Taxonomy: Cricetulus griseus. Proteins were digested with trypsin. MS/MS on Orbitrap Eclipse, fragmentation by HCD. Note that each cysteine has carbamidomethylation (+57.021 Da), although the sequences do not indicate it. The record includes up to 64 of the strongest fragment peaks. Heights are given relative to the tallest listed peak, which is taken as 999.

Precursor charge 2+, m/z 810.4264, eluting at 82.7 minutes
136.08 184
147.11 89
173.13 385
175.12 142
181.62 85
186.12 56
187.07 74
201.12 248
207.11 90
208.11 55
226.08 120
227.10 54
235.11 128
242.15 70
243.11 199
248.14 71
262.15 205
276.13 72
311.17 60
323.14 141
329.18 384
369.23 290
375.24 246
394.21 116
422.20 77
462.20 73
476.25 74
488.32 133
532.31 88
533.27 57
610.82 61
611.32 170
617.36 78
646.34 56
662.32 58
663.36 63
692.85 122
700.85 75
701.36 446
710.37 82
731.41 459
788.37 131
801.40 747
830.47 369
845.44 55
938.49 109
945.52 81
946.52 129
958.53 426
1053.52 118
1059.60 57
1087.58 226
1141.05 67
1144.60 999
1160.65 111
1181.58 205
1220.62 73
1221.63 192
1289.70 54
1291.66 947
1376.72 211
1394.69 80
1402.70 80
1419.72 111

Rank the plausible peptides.
SLQFGEQVNEILSR
Confidence: 0.99

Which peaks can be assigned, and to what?
173.13 (a2), 175.12 (y1), 187.07 (int(GE)), 201.12 (b2), 242.15 (int(LQ)), 248.14 (int(QF-CO)), 262.15 (y2), 276.13 (int(QF)), 311.17 (b3-H2O), 329.18 (b3), 375.24 (y3), 462.20 (int(QFGE)), 476.25 (b4), 488.32 (y4), 533.27 (b5), 617.36 (y5), 646.34 (y11++), 662.32 (b6), 701.36 (y12-H2O++), 710.37 (y12++), 731.41 (y6), 830.47 (y7), 958.53 (y8), 1087.58 (y9), 1144.60 (y10), 1291.66 (y11), 1402.70 (y12-NH3), 1419.72 (y12)